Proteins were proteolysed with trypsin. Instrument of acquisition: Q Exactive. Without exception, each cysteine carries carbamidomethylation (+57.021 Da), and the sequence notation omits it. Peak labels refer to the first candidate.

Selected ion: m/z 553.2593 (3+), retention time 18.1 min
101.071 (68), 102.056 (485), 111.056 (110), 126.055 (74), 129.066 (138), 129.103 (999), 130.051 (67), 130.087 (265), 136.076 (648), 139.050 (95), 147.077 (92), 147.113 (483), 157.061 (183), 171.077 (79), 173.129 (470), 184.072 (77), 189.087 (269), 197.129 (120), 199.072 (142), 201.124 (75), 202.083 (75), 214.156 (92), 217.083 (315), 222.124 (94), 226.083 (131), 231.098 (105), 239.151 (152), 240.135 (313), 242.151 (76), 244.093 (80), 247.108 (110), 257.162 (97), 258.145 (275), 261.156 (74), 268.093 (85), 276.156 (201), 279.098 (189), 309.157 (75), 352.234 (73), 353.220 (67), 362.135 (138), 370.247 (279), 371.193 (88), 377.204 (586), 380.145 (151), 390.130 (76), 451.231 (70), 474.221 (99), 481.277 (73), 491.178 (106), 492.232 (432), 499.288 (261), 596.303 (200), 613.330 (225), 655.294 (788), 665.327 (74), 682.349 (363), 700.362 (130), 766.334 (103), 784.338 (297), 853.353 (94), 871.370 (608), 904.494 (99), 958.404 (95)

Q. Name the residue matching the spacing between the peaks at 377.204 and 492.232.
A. Gap of 115.028 observed, consistent with residue mass 115.027 for aspartate (D).

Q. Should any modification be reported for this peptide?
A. Modifications to report: none.

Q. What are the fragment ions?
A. imm(Q) at 101.071 | imm(E) at 102.056 | y(1)-H2O at 129.103 | y(1)-NH3 at 130.087 | imm(Y) at 136.076 | y(1) at 147.113 | int(NS-H2O) at 184.072 | int(SE-CO) at 189.087 | int(SE-H2O) at 199.072 | int(NS) at 202.083 | int(QI-CO) at 214.156 | int(SE) at 217.083 | int(EN-H2O) at 226.083 | int(TE) at 231.098 | b(2)-H2O at 239.151 | b(2)-NH3 at 240.135 | int(QI) at 242.151 | int(EN) at 244.093 | b(2) at 257.162 | y(2)-H2O at 258.145 | y(2) at 276.156 | int(YD) at 279.098 | b(3)-H2O at 352.234 | b(3)-NH3 at 353.220 | int(SEY-H2O) at 362.135 | b(3) at 370.247 | int(QIE) at 371.193 | y(3) at 377.204 | int(SEY) at 380.145 | y(4)-H2O at 474.221 | b(4)-H2O at 481.277 | y(4) at 492.232 | b(4) at 499.288 | b(5)-NH3 at 596.303 | b(5) at 613.330 | y(5) at 655.294 | b(6)-H2O at 682.349 | b(6) at 700.362 | y(6)-H2O at 766.334 | y(6) at 784.338 | y(7)-H2O at 853.353 | y(7) at 871.370 | y(8) at 958.404

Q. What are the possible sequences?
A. KQIENSSSEYDTEK
How sure: almost certain

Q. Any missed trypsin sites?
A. The enzyme failed to cut after K1, giving a count of 1.

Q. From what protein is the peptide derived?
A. Chaperonin GroEL (groEL, A0AA87TFM2, Treponema medium), residues 350 to 363.

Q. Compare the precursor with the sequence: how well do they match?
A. The m/z calculates to 553.2566, so the error is +4.9 ppm.

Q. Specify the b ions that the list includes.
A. b2, b3, b4, b5 and b6.